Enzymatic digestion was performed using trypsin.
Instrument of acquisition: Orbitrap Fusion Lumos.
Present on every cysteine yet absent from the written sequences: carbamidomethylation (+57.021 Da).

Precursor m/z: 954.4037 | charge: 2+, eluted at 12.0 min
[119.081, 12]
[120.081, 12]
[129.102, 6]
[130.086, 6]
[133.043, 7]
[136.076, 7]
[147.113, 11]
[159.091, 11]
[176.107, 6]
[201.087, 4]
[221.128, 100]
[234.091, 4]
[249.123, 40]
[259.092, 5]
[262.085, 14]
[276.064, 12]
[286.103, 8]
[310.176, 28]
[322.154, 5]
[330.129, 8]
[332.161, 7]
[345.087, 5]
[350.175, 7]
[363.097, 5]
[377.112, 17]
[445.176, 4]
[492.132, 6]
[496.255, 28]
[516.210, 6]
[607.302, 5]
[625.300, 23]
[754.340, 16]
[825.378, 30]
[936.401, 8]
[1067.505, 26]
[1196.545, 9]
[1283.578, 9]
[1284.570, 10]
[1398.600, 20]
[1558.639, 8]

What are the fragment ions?
147.113 y1
310.176 y2
496.255 y3
625.300 y4
754.340 y5
825.378 y6
1067.505 y8
1196.545 y9
1283.578 y10
1398.600 y11
1558.639 y12
249.123 b2
350.175 b3
129.102 y1-H2O
130.086 y1-NH3
936.401 y7-H2O
332.161 b3-H2O
221.128 a2
201.087 internal EA
234.091 internal TC-CO
259.092 internal EE
262.085 internal TC
276.064 internal CD
330.129 internal EAE
345.087 internal CDS-H2O
363.097 internal CDS
377.112 internal TCD
516.210 internal AEEW
120.081 imm(F)
133.043 imm(C(cam))
136.076 imm(Y)
159.091 imm(W)

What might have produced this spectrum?
1. TFTCDSELEAEEWYK, high

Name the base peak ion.
m/z 221.128 represents a2, namely the first 2 residues (TF), charge 1+, minus CO.

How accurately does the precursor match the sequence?
By calculation the m/z is 954.4038, which means an error of -0.1 ppm.

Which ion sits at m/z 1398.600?
mz=1398.600; ion=y11; description=the last 11 residues (DSELEAEEWYK), charge 1+

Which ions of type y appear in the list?
y1, y2, y3, y4, y5, y6, y8, y9, y10, y11 and y12.